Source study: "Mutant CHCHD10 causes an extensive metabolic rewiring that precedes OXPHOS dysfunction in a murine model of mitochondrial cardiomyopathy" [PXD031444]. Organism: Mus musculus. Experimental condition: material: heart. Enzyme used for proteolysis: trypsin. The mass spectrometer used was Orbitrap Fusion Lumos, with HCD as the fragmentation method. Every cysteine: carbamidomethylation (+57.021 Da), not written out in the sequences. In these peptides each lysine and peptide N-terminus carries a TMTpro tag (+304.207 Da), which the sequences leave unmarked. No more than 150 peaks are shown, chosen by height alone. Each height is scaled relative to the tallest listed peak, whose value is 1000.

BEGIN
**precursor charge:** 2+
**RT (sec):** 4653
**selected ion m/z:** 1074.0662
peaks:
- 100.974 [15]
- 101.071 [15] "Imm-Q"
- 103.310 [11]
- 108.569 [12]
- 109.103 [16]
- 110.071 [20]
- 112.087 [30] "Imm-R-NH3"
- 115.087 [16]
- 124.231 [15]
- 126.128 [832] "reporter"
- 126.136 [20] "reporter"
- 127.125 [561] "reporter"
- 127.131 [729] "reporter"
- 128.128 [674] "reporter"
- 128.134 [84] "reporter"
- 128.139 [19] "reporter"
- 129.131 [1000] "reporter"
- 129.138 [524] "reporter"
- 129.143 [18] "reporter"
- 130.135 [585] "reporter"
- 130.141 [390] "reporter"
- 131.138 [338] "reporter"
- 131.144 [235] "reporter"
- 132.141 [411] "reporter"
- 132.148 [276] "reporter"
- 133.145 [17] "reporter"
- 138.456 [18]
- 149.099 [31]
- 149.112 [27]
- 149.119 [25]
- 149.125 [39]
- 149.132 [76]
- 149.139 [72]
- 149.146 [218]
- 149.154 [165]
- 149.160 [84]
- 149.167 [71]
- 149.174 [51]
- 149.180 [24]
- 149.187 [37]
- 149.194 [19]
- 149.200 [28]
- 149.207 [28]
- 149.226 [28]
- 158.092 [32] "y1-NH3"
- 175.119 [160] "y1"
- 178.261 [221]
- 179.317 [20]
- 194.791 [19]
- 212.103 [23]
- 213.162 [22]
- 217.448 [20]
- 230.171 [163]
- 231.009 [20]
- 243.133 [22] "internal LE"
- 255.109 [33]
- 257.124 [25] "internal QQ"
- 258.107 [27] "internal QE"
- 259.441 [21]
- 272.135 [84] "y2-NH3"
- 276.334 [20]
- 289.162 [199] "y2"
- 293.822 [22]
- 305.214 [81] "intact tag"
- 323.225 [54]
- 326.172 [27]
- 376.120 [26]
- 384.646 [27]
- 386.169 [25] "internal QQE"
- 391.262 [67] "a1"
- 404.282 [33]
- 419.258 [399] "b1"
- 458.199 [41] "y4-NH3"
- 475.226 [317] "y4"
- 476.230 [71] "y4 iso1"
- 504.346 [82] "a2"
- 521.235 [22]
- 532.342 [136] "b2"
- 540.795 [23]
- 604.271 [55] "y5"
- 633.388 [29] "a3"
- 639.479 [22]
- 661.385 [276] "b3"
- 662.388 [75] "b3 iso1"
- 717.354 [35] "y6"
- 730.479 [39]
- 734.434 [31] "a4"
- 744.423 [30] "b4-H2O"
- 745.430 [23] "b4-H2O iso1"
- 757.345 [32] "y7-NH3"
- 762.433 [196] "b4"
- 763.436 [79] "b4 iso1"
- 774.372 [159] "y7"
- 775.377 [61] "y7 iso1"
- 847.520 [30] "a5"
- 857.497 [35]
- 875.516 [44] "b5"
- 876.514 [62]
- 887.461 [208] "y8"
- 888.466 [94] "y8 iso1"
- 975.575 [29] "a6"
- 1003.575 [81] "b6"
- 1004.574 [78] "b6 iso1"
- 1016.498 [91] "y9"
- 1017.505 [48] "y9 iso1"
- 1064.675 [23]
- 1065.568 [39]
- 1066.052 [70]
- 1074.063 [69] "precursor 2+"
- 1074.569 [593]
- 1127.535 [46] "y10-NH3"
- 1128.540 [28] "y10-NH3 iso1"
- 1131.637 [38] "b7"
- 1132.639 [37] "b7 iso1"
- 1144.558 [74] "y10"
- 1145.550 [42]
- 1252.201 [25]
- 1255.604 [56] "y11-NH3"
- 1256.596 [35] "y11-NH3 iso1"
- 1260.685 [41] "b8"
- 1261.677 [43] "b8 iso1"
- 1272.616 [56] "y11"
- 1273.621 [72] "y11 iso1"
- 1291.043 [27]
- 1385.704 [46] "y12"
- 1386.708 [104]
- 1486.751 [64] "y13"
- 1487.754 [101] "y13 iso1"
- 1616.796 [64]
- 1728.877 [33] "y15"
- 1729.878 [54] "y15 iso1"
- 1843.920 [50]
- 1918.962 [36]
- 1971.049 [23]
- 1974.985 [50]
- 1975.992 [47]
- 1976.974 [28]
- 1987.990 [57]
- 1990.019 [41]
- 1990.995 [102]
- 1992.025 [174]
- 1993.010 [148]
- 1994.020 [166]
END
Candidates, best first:
#1 NLETLQQELGIEGENR (0.99)
Modifications: only the fixed ones | Formula: C84[13C]7H152N24[15N]2O33 | Matched intensity: 74% | Precursor neutral mass: 2146.118 Da | Order not fixed by the main ion series: G13-E14